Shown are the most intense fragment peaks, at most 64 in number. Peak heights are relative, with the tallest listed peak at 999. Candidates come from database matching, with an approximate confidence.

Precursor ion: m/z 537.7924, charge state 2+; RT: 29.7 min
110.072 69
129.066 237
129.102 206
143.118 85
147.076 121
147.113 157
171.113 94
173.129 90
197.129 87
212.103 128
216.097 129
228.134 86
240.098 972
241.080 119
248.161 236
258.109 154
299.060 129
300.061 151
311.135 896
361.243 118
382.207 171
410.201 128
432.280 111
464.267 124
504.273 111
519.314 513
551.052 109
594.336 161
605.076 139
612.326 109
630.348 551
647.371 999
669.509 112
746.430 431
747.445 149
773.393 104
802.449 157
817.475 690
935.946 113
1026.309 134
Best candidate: Q[Deamidated]QAVQSALTK
Match confidence: very likely
Next best: QQ[Deamidated]AVQSALTK - long shot
Positional isomers that this scan does not fully resolve.
Mods: deamidation on Q1
Calculated mass: 1073.5717 Da
Share of listed intensity explained: 72%
From protein: Apoptosis-stimulating of p53 protein 2 (TP53BP2, Q13625)
Location: 624-633
Organism: Homo sapiens
Peak labels for the leading candidate: 129.102 [y1-H2O], 143.118 [int. AV-CO], 147.113 [y1], 171.113 [int. AV], 216.097 [int. QS], 228.134 [int. VQ], 240.098 [b2-H2O], 241.080 [b2-NH3], 248.161 [y2], 258.109 [b2], 311.135 [b3-H2O], 361.243 [y3], 410.201 [b4-H2O], 432.280 [y4], 464.267 [y9-H2O++], 519.314 [y5], 630.348 [y6-NH3], 647.371 [y6], 746.430 [y7], 817.475 [y8]

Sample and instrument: This one is from Homo sapiens. Fragmentation was done with HCD.